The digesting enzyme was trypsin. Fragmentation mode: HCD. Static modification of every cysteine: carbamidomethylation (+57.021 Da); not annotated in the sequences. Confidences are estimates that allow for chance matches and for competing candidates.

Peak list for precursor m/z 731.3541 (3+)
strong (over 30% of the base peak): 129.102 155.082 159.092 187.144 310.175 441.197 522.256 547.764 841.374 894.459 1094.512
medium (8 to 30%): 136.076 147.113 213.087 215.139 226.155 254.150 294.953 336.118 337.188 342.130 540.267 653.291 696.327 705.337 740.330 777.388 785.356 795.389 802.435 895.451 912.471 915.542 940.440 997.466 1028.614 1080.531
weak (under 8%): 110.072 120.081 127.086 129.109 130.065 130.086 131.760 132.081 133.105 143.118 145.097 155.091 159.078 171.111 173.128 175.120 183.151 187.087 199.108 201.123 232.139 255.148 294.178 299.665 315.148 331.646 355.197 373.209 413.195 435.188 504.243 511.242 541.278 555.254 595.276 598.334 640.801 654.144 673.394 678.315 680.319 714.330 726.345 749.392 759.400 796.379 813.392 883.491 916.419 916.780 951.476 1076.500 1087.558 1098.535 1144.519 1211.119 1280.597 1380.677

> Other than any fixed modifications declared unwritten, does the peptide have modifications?
None.

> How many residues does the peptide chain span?
Residues: 20.

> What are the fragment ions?
m/z 147.113: y1+
m/z 310.175: y2+
m/z 522.256: y4+
m/z 653.291: y5+
m/z 740.330: y6+
m/z 841.374: y7+
m/z 940.440: y8+
m/z 997.466: y9+
m/z 1094.512: y10+
m/z 547.764: y10++
m/z 1280.597: y11+
m/z 640.801: y11++
m/z 215.139: b2+
m/z 373.209: b4+
m/z 714.330: b7+
m/z 813.392: b8+
m/z 912.471: b9+
m/z 1098.535: b10+
m/z 129.102: y1-H2O+
m/z 130.086: y1-NH3+
m/z 504.243: y4-H2O+
m/z 1076.500: y10-H2O+
m/z 254.150: b3-H2O+
m/z 355.197: b4-H2O+
m/z 696.327: b7-H2O+
m/z 795.389: b8-H2O+
m/z 894.459: b9-H2O+
m/z 1080.531: b10-H2O+
m/z 187.144: a2+
m/z 127.086: int. PG-CO
m/z 143.118: int. LG-CO
m/z 155.082: int. PG
m/z 171.111: int. LG
m/z 173.128: int. VT-CO
m/z 199.108: int. TP
m/z 201.123: int. VT
m/z 213.087: int. PD
m/z 342.130: int. PDE
m/z 441.197: int. PDEV
m/z 540.267: int. PDEVV
m/z 726.345: int. PDEVVW
m/z 136.076: imm Y
m/z 159.092: imm W

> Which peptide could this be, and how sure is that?
TLGTPDEVVWPGVTSMPDYK
Estimated probability: 0.99

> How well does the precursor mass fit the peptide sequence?
The m/z calculates to 731.3575, so the error is -4.7 ppm.

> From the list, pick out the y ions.
y1, y2, y4, y5, y6, y7, y8, y9, y10 and y11.

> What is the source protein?
Cyclin-dependent kinase 2 (CDK2, P24941), residues 218 to 237.

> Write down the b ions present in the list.
b2, b4, b7, b8, b9 and b10.